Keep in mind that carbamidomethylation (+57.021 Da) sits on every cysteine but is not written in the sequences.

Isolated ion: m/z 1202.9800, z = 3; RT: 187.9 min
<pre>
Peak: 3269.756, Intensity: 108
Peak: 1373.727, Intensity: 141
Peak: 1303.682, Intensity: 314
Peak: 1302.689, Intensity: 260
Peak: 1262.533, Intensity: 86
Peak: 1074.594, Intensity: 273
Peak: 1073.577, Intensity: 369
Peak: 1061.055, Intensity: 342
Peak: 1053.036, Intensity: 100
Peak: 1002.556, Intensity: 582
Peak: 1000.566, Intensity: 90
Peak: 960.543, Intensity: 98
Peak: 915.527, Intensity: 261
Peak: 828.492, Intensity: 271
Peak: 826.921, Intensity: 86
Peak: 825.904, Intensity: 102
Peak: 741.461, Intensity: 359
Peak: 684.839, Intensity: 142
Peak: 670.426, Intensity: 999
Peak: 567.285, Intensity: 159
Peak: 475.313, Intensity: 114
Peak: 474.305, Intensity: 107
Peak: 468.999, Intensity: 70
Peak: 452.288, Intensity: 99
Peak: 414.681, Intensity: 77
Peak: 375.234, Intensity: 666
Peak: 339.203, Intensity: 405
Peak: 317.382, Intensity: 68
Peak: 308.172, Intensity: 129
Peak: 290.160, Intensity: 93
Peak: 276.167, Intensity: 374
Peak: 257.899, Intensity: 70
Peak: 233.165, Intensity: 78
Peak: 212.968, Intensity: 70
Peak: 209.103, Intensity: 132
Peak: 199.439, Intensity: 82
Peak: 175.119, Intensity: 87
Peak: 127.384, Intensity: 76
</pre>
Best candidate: HAVPTNSLAGN[Deamidated]AYALTSPLQLLATQASSSAPVVVTR [30%]; or HAVPTNSLAGNAYALTSPLQ[Deamidated]LLATQASSSAPVVVTR [25%]; or HAVPTN[Deamidated]SLAGNAYALTSPLQLLATQASSSAPVVVTR [25%]; or HAVPTNSLAGNAYALTSPLQLLATQASSSAPVVVTR selected as M+1 [5%]
Protein match: Forkhead box protein K1 (FOXK1, P85037); Location: 628-663; Taxon: Homo sapiens; Neutral mass: 3605.918 Da
Annotation (best match):
<pre>
Peak: 3269.756, Intensity: 108 ?
Peak: 1373.727, Intensity: 141 y14+
Peak: 1303.682, Intensity: 314 y13+ iso1
Peak: 1302.689, Intensity: 260 y13+
Peak: 1262.533, Intensity: 86 ?
Peak: 1074.594, Intensity: 273 ?
Peak: 1073.577, Intensity: 369 ?
Peak: 1061.055, Intensity: 342 b21++
Peak: 1053.036, Intensity: 100 ?
Peak: 1002.556, Intensity: 582 y10+
Peak: 1000.566, Intensity: 90 ?
Peak: 960.543, Intensity: 98 y19-H2O++
Peak: 915.527, Intensity: 261 y9+
Peak: 828.492, Intensity: 271 y8+
Peak: 826.921, Intensity: 86 ?
Peak: 825.904, Intensity: 102 ?
Peak: 741.461, Intensity: 359 y7+
Peak: 684.839, Intensity: 142 b14++
Peak: 670.426, Intensity: 999 y6+
Peak: 567.285, Intensity: 159 ?
Peak: 475.313, Intensity: 114 ?
Peak: 474.305, Intensity: 107 y4+
Peak: 468.999, Intensity: 70 ?
Peak: 452.288, Intensity: 99 PLQL internal
Peak: 414.681, Intensity: 77 ?
Peak: 375.234, Intensity: 666 y3+
Peak: 339.203, Intensity: 405 PLQ internal
Peak: 317.382, Intensity: 68 ?
Peak: 308.172, Intensity: 129 b3+
Peak: 290.160, Intensity: 93 b3-H2O+
Peak: 276.167, Intensity: 374 y2+
Peak: 257.899, Intensity: 70 ?
Peak: 233.165, Intensity: 78 ?
Peak: 212.968, Intensity: 70 ?
Peak: 209.103, Intensity: 132 b2+
Peak: 199.439, Intensity: 82 ?
Peak: 175.119, Intensity: 87 y1+
Peak: 127.384, Intensity: 76 ?
</pre>

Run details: The sample comes from Homo sapiens. Experimental condition: material: prostate tissue, FFPE radical prostatectomy; method: Super-SILAC spike-in standard, Q Exactive; extract: whole cell protein extract, FASP digest, SAX fractionation. Proteolytic enzyme: trypsin. Fragmentation was done with HCD.